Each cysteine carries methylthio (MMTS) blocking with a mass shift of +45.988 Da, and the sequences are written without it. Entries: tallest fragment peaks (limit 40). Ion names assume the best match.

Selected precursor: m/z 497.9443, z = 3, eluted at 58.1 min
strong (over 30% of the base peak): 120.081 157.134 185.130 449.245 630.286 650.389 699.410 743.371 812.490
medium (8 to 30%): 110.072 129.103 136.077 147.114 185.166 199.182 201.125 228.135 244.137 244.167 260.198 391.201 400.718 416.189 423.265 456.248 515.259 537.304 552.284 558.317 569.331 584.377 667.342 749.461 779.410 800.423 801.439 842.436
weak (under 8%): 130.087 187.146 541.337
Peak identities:
m/z 129.103: y1-H2O
m/z 130.087: y1-NH3
m/z 136.077: imm(Y)
m/z 147.114: y1
m/z 260.198: y2
m/z 391.201: internal INY
m/z 416.189: b4
m/z 423.265: y3
m/z 515.259: b5
m/z 537.304: y4
m/z 630.286: b6
m/z 650.389: y5
m/z 743.371: b7
m/z 749.461: y6
m/z 842.436: b8
Leading candidate: SRGDVDLVINYLK
Est. probability: 0.99
Chemical formula: C66H110N18O21 | Cleavages seen: 9 of 12 | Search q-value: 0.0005 | Measured neutral mass: 1490.811 Da | Specificity: one end was not made by the enzyme | Residues whose order the peaks leave open: S1-D4

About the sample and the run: Sample species: Saccharomyces cerevisiae. Recorded for this sample: material: mitochondria; method: Orbitrap Exploris 480, DDA positive mode. Peptides were produced with trypsin as the protease.